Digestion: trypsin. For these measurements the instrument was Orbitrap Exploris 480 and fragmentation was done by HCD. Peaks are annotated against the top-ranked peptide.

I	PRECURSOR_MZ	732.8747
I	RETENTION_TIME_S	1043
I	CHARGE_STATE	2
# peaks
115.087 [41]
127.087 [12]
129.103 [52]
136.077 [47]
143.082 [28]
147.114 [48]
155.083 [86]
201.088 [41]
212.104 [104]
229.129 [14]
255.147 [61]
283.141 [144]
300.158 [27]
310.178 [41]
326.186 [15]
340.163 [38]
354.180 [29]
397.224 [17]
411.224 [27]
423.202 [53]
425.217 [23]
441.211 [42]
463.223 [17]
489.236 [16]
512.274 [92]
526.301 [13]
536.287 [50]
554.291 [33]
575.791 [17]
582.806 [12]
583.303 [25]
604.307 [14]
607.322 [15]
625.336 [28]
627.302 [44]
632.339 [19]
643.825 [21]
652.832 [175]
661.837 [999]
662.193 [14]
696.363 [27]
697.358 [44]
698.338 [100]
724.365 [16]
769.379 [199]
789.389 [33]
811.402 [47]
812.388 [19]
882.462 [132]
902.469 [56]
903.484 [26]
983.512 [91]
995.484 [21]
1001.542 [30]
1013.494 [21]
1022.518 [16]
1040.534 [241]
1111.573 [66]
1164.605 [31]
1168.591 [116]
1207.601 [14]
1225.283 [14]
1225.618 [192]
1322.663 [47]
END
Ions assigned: 115.087 a2; 127.087 int(PG-CO); 129.103 y1-H2O; 136.077 immonium Y; 143.082 b2; 147.114 y1; 155.083 int(PG); 212.104 int(PGG); 283.141 int(APGG); 310.178 y2; 326.186 a5; 340.163 int(PGGAG); 354.180 b5; 397.224 a6; 411.224 y3; 425.217 b6; 441.211 int(PGGAGT); 512.274 y4; 575.791 y12-H2O(2+); 604.307 y13-H2O(2+); 627.302 y5; 652.832 y14-H2O(2+); 661.837 y14(2+); 697.358 y15(2+); 698.338 y6; 724.365 prec-NH3(2+); 769.379 y7; 882.462 y8; 983.512 y9; 1022.518 y10-H2O; 1040.534 y10; 1111.573 y11; 1168.591 y12; 1207.601 y13-H2O; 1225.618 y13; 1322.663 y14
Hits:
1) AAPGGAGTLAADTTYK (confidence 0.99)
Error: +6.3 ppm | Explained intensity: 81% | Neutral mass: 1463.735 Da | Order not fixed by the main ion series: none